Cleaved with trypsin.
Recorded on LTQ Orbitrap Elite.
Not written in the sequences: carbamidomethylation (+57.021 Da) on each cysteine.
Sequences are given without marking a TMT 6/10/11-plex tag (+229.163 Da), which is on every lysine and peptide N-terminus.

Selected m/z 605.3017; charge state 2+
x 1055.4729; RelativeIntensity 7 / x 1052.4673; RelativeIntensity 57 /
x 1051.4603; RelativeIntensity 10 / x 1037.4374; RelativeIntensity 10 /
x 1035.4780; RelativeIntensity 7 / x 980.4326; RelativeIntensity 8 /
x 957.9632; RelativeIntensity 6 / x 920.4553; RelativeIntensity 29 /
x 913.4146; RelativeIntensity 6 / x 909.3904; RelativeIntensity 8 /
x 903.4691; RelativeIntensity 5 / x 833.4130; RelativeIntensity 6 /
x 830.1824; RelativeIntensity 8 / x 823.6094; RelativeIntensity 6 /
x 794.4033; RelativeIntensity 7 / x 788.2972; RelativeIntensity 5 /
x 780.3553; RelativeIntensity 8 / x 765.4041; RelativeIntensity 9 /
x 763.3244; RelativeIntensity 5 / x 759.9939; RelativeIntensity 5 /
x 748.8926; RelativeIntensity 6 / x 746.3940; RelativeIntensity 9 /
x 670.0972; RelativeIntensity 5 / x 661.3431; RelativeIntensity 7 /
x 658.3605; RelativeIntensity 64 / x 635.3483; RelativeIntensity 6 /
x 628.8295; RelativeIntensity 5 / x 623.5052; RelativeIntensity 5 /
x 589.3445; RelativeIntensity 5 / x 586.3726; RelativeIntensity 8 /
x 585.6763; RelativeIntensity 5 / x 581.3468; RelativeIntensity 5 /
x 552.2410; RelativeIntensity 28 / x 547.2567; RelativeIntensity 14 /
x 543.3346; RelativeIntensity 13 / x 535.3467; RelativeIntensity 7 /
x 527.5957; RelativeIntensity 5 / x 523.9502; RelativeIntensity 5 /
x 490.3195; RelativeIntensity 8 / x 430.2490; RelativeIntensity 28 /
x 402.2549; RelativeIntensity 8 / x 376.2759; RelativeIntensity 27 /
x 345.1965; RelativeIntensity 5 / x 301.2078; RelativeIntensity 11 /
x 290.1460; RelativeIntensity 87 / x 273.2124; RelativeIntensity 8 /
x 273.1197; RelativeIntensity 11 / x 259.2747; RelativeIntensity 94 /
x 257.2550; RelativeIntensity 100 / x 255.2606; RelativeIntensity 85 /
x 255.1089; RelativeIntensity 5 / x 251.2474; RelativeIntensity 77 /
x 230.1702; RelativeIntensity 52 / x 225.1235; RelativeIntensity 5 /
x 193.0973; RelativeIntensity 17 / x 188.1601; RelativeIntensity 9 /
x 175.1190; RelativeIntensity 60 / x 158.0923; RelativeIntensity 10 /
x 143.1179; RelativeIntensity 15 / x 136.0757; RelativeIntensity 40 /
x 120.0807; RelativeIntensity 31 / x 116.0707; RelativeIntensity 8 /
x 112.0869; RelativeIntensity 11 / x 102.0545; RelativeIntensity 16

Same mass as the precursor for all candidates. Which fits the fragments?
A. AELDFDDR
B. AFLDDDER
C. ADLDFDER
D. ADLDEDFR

A
Count the b and y ions that match: 11 for A, 4 for B, 4 for C and 4 for D.

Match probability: 99%
Annotated peaks: 102.05 -> immonium E, 112.09 -> immonium R-NH3, 120.08 -> immonium F, 158.09 -> y1-NH3, 175.12 -> y1, 230.17 -> intact tag, 273.12 -> y2-NH3, 273.21 -> a1, 290.15 -> y2, 301.21 -> b1, 402.25 -> a2, 430.25 -> b2, 543.33 -> b3, 552.24 -> y4, 658.36 -> b4, 763.32 -> y6-NH3, 780.36 -> y6, 909.39 -> y7, 920.46 -> b6, 1035.48 -> b7